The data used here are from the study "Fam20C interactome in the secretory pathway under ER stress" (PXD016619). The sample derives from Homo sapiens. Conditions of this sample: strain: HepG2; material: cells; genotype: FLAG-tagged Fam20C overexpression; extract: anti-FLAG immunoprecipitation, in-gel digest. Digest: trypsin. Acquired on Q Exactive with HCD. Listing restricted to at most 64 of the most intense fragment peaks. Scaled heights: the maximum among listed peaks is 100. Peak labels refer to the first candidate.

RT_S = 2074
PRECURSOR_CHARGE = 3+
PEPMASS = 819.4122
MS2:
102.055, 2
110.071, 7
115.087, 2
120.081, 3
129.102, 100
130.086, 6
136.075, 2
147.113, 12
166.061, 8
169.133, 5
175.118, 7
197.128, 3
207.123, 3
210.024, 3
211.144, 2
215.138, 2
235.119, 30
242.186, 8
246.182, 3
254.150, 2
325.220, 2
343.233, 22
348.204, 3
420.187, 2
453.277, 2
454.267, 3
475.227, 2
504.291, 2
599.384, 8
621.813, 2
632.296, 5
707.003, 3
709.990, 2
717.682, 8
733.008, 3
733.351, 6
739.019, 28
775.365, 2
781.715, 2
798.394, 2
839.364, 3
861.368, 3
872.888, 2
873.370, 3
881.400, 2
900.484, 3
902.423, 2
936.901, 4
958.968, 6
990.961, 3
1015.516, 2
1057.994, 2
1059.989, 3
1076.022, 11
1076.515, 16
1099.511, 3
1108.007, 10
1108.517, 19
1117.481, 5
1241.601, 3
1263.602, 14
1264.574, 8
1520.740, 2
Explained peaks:
* 102.055 = imm(E)
* 110.071 = imm(H)
* 129.102 = y1-H2O
* 130.086 = y1-NH3
* 147.113 = y1
* 242.186 = b2
* 246.182 = y2
* 325.220 = y3-H2O
* 343.233 = y3
* 348.204 = int. PHL
* 453.277 = y4-H2O
* 454.267 = y4-NH3
* 599.384 = y5
* 632.296 = y10++
* 739.019 = y18+++
* 781.715 = y19+++
* 900.484 = y7
* 958.968 = y16-CH4SO++
* 990.961 = y16++
* 1015.516 = y8
* 1076.022 = y18-CH4SO++
* 1076.515 = y18-CH4SO++ 13C
* 1099.511 = y18-NH3++
* 1108.007 = y18++
* 1108.517 = y18++ 13C
* 1263.602 = y10
Proposed peptide: IKPHLM[Oxidation]SQELPEDWDKQPVK and a sodium ion in place of a proton (+21.982 Da), position not fixed by the fragments (low)
Observed mass: 2455.215 Da